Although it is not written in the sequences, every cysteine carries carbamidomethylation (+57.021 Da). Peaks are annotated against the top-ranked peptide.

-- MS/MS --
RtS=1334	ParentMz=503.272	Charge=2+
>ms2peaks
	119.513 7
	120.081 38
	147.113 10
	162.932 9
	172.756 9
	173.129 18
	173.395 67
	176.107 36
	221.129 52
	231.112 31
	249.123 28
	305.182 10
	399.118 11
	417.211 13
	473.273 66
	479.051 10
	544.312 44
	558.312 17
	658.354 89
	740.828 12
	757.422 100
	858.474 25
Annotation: 120.081 -> imm(F), 147.113 -> y1, 221.129 -> a2, 231.112 -> b2-H2O, 249.123 -> b2, 305.182 -> y3, 473.273 -> y5, 544.312 -> y6, 658.354 -> y7, 757.422 -> y8, 858.474 -> y9
Peptide: FTVNAPASAK
Conf.: very high, 99%
Other possibilities: -
Mods: none | Chemical formula: C45H72N12O14 | Calculated mass: 1004.5291 Da | Explained intensity: 70% | Cleavages seen: 7 of 9

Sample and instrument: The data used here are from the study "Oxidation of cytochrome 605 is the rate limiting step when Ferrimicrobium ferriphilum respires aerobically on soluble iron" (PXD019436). The sample material stems from Ferrimicrobium acidiphilum DSM 19497. Experimental condition: run type: fraction series; strain: DSM 19497; material: cells; fraction: basic reverse phase fraction 07. Enzyme: trypsin. Mass spectrometer: Orbitrap Fusion. Fragmentation method: HCD.